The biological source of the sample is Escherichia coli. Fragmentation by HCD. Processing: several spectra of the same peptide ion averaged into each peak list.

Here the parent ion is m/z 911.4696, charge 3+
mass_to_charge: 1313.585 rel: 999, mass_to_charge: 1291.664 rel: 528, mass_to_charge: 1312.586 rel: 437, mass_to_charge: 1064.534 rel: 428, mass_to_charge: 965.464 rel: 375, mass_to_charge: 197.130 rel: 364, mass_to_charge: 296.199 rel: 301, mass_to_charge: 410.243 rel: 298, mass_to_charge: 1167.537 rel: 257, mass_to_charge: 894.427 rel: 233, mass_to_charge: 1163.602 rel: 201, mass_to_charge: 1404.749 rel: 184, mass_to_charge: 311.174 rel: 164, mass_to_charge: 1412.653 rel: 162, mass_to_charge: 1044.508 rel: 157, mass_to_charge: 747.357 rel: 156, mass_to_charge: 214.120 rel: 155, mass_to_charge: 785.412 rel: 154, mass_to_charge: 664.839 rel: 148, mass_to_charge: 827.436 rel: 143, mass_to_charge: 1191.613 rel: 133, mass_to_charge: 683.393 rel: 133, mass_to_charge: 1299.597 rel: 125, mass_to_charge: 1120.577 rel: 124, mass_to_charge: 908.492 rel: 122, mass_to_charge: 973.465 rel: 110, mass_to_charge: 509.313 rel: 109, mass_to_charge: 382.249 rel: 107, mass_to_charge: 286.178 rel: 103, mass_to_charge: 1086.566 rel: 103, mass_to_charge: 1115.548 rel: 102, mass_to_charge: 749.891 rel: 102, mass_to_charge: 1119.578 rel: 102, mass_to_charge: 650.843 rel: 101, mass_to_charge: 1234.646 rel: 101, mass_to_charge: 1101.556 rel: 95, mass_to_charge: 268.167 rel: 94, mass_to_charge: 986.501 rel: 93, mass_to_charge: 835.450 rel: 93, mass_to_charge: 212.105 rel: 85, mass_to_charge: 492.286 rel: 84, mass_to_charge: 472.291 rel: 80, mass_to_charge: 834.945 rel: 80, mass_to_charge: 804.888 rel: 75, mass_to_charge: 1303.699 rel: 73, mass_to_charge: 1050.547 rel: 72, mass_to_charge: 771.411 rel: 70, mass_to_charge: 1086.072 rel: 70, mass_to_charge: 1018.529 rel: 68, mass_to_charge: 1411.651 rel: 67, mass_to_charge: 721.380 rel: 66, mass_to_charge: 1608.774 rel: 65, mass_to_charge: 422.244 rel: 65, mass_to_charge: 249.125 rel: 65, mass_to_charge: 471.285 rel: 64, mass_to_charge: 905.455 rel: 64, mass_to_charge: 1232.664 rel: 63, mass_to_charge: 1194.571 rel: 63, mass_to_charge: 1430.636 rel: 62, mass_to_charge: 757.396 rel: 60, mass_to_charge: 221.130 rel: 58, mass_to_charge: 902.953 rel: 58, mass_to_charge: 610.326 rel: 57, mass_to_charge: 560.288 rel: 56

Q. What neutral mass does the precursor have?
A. The calculation (m/z − 1.00728) × 3 returns 2731.387 Da.

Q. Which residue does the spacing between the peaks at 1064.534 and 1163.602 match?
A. Difference 99.068, in line with valine (V) (residue mass 99.068).

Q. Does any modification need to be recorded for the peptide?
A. None.

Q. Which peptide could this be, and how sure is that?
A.
  LATFEAKFPDAHLGAVVAFGNNTWR, 99%

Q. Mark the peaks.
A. 268.167 (b3-H2O); 286.178 (b3); 664.839 (b12++); 721.380 (b13++); 747.357 (y6); 749.891 (b14++); 771.411 (y14++); 785.412 (b15++); 834.945 (b16++); 835.450 (b16++ iso1); 894.427 (y7); 908.492 (b8); 965.464 (y8); 986.501 (y18++); 1050.547 (y19++); 1064.534 (y9); 1086.072 (y20++); 1086.566 (y20++ iso1); 1120.577 (b10); 1163.602 (y10); 1191.613 (b11); 1234.646 (y11); 1291.664 (y12); 1404.749 (y13)

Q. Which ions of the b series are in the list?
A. b3, b8, b10, b11, b12, b13, b14, b15 and b16.

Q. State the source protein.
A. Dye-decolorizing peroxidase YfeX (yfeX, P76536), residues 41 to 65.